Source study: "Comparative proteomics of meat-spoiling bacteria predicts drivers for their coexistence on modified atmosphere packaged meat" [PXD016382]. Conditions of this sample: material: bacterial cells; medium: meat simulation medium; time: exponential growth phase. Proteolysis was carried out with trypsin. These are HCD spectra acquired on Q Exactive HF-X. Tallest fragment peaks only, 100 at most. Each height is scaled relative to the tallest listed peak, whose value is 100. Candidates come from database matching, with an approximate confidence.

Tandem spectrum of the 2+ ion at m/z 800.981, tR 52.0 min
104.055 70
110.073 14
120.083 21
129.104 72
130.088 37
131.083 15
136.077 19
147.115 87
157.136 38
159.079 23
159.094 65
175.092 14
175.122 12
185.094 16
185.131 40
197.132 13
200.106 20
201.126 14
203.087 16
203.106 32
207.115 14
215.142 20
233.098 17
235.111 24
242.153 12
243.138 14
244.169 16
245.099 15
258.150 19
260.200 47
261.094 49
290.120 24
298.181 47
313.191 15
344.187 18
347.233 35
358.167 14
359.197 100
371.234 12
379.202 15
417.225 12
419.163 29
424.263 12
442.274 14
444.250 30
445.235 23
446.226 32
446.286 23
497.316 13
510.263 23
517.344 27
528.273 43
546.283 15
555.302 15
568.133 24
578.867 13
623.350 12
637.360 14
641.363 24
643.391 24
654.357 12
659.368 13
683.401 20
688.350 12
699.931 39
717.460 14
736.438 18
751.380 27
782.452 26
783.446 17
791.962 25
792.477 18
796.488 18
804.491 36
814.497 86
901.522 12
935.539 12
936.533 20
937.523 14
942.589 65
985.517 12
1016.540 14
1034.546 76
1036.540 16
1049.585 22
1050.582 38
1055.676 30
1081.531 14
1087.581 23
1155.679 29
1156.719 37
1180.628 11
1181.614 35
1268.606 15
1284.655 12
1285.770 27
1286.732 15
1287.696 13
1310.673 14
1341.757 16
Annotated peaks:
147.115 y1+
260.200 y2+
446.286 y3+
814.497 y7+
942.589 y8+
1055.676 y9+
1156.719 y10+
578.867 y10++
1285.770 y11+
643.391 y11++
699.931 y12++
203.106 b2+
445.235 b4+
546.283 b5+
659.368 b6+
1155.679 b11+
1341.757 b12+
129.104 y1-H2O+
130.088 y1-NH3+
796.488 y7-H2O+
185.094 b2-H2O+
298.181 b3-H2O+
528.273 b5-H2O+
641.363 b6-H2O+
313.191 int(KPS)
344.187 int(TIE)
555.302 int(PSIAW)
159.094 Imm-W
Possible identities:
1. TTIETIKPSIAWIK - 99%
Chemical formula: C75H125N17O21
Calculated mass: 1599.9236 Da
Intensity explained: 38%
Bonds covered: 9 of 13
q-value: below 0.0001
Measured neutral mass: 1599.947 Da
Order not fixed by the main ion series: P8-A11
Probably co-isolated: SAMEMNMSTVAVTVK [z=2] - b2+ 159.079, b3+ 290.120, y3+ 347.233, b4+ 419.163, y5+ 517.344, y7+ 717.460, y8+ 804.491, y9+ 935.539, y10+ 1049.585, y11+ 1180.628